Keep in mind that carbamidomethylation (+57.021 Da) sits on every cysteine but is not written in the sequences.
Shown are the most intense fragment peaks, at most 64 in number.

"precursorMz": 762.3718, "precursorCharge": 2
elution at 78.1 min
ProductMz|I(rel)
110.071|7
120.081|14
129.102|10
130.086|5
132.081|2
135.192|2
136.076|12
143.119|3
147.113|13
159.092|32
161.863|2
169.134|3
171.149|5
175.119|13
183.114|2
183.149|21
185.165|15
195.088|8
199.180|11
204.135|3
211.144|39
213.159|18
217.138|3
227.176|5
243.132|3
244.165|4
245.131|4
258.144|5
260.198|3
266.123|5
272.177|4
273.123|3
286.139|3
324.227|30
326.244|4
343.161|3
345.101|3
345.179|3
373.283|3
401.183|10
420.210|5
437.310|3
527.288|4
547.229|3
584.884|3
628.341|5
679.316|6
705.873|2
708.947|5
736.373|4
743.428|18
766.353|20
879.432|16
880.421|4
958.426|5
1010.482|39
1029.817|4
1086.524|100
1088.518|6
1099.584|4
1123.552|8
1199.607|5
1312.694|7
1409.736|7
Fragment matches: 159.09 is imm(W), 175.12 is y_1+, 401.18 is b_3+, 679.32 is y_6+, 766.35 is y_7+, 879.43 is y_8+, 1010.48 is y_9+, 1123.55 is y_10+
Candidate sequences:
  VDWIMLSTSMANR [99%]
Modified residues: none
Error: +1.2 ppm
Observed mass: 1522.729 Da

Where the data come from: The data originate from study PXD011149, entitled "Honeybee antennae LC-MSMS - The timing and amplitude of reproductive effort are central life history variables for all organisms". Derived from Apis mellifera. The enzyme used for digestion was trypsin. The instrument was Q Exactive.